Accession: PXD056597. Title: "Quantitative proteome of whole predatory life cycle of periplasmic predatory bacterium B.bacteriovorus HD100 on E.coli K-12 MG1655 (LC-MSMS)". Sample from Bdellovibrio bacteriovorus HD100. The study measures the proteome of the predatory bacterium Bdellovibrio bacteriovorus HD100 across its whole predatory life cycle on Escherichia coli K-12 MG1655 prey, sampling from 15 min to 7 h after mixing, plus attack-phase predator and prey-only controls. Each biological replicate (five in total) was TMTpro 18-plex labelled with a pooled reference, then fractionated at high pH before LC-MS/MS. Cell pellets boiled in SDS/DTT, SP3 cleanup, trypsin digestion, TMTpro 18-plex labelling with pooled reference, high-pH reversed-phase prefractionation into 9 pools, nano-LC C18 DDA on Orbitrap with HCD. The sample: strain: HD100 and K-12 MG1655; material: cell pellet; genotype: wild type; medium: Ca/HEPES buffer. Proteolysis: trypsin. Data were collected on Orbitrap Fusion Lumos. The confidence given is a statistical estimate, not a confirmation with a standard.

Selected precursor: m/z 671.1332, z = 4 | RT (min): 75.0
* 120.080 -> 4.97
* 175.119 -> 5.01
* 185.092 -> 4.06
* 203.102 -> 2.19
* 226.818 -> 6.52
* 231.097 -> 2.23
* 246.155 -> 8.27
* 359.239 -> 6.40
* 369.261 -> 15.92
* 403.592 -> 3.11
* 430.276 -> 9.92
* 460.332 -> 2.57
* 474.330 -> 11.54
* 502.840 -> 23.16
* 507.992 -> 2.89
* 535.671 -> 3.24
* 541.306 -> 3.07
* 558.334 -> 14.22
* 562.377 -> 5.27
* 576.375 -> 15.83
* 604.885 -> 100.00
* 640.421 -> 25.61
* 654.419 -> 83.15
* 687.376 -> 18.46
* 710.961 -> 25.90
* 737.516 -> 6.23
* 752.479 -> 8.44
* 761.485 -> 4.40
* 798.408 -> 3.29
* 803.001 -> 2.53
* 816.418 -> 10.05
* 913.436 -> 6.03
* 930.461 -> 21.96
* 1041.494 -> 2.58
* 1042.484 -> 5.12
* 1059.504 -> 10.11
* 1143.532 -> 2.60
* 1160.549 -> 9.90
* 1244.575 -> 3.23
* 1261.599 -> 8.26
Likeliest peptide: (+304.21)-K(+304.21)PIGFGVLTTENEEQALAR
Confidence in the match: 0.99
Also possible: -
Modified residues: a TMTpro tag on the N-terminus and a TMTpro tag on K1; Error: -0.3 ppm; Explained intensity: 90%; Backbone bonds with an ion: 17 of 18; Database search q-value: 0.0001; From protein: 6,7-dimethyl-8-ribityllumazine synthase (ribH, P61720); Position in protein: 97-115; Neutral mass: 2680.504 Da; Stretches of unproven order: P2-I3
Interpreted peaks: 175.119 (y1) | 246.155 (y2) | 359.239 (y3) | 430.276 (y4) | 558.334 (y5) | 687.376 (y6) | 816.418 (y7) | 930.461 (y8) | 1059.504 (y9) | 1160.549 (y10) | 1261.599 (y11) | 737.516 (b1) | 369.261 (b1++) | 474.330 (b3++) | 502.840 (b4++) | 576.375 (b5++) | 604.885 (b6++) | 654.419 (b7++) | 710.961 (b8++) | 761.485 (b9++) | 541.306 (y5-NH3) | 798.408 (y7-H2O) | 913.436 (y8-NH3) | 1041.494 (y9-H2O) | 1042.484 (y9-NH3) | 1143.532 (y10-NH3) | 1244.575 (y11-NH3) | 752.479 (b9-H2O++) | 803.001 (b10-H2O++) | 185.092 (int TT-H2O) | 203.102 (int TT) | 231.097 (int TE) | 120.080 (immonium F)